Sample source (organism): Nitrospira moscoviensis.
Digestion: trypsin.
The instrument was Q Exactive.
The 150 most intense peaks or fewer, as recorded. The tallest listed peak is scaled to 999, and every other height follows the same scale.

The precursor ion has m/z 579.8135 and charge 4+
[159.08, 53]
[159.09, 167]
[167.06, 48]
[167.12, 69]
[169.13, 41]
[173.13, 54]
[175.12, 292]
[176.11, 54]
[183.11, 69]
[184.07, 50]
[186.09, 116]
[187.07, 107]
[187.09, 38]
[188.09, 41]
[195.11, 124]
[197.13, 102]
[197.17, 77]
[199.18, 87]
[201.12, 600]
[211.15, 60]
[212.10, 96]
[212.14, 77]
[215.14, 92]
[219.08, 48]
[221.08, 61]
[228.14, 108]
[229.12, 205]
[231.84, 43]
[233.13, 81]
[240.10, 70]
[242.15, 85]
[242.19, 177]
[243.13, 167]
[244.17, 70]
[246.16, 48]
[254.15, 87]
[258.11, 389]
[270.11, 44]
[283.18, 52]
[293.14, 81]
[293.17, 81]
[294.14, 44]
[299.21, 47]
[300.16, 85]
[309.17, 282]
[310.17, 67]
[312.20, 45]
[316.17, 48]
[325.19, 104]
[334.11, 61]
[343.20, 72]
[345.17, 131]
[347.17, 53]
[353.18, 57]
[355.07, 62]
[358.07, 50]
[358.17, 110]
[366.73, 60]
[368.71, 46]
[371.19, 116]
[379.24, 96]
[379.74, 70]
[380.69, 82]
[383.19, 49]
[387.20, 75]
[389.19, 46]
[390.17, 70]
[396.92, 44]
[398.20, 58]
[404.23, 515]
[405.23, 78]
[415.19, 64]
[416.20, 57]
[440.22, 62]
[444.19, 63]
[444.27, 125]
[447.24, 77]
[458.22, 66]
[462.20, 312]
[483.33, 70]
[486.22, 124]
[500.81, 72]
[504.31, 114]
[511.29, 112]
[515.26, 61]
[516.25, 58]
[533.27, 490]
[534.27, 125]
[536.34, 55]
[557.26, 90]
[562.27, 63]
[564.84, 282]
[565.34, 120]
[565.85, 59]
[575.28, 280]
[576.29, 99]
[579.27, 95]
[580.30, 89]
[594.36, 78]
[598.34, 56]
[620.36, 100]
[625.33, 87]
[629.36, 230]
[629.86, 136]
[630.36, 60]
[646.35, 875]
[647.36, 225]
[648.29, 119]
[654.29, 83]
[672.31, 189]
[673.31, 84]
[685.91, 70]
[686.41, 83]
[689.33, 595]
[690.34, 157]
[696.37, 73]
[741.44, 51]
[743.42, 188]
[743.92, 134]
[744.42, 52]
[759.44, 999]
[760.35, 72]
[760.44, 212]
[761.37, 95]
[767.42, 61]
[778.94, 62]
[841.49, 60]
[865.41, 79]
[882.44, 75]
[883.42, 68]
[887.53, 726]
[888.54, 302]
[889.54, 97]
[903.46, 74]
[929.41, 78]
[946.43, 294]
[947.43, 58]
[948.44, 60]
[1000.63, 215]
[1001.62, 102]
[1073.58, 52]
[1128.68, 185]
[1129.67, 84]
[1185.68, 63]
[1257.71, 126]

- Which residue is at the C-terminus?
  Arginine (R).

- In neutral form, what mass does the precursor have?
  First m/z − 1.00728, then × 4: 2315.225 Da.

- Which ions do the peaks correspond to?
  159.08 [int. GT]; 175.12 [y1]; 186.09 [int. NA]; 187.07 [int. AD]; 187.09 [int. NA iso1]; 201.12 [int. DL-28]; 212.14 [b2-64]; 215.14 [int. LE-28]; 219.08 [int. M(+15.99)A]; 228.14 [int. LN]; 229.12 [int. DL]; 242.15 [int. GAI]; 242.19 [int. IK]; 243.13 [int. LE]; 246.16 [y2]; 258.11 [int. AAD]; 283.18 [b3-64]; 300.16 [int. ADL]; 345.17 [b6^2+]; 347.17 [b3]; 371.19 [int. AADL]; 380.69 [b7^2+]; 387.20 [y4-17]; 398.20 [b4-64]; 404.23 [y4]; 405.23 [y4 iso1]; 416.20 [b8^2+]; 444.19 [b4-18]; 444.27 [y8^2+]; 462.20 [b4]; 500.81 [y9^2+]; 511.29 [b5-64]; 515.26 [y5-18]; 516.25 [y5-17]; 533.27 [y5]; 534.27 [y5 iso1]; 536.34 [y10^2+]; 564.84 [y11^2+]; 565.34 [y11^2+ iso1]; 565.85 [y11^2+ iso2]; 575.28 [b5]; 576.29 [b5 iso1]; 620.36 [y12-18^2+]; 625.33 [b6-64]; 629.36 [y12^2+]; 629.86 [y12^2+ iso1]; 630.36 [y12^2+ iso2]; 646.35 [y6]; 647.36 [y6 iso1]; 672.31 [b6-17]; 673.31 [b6-17 iso1]; 685.91 [y13^2+]; 686.41 [y13^2+ iso1]; 689.33 [b6]; 690.34 [b6 iso1]; 696.37 [b7-64]; 741.44 [y7-18]; 743.42 [y14^2+]; 743.92 [y14^2+ iso1]; 744.42 [y14^2+ iso2]; 759.44 [y7]; 760.44 [y7 iso1]; 778.94 [y15^2+]; 887.53 [y8]; 888.54 [y8 iso1]; 889.54 [y8 iso2]; 929.41 [b9-17]; 946.43 [b9]; 947.43 [b9 iso1]; 948.44 [b9 iso2]; 1000.63 [y9]; 1128.68 [y11]; 1129.67 [y11 iso1]; 1257.71 [y12]

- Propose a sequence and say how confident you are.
  KM(+15.99)ADLNAADLEGAIKIIEGTAR
Estimated probability: 0.99

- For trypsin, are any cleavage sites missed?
  The peptide has 2, after K1 and K15.

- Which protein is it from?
  Large ribosomal subunit protein uL11 (rplK, A0A0K2G9T3), residues 112 to 133.

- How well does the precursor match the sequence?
  The calculated m/z is 579.8112, so the error is +4.1 ppm.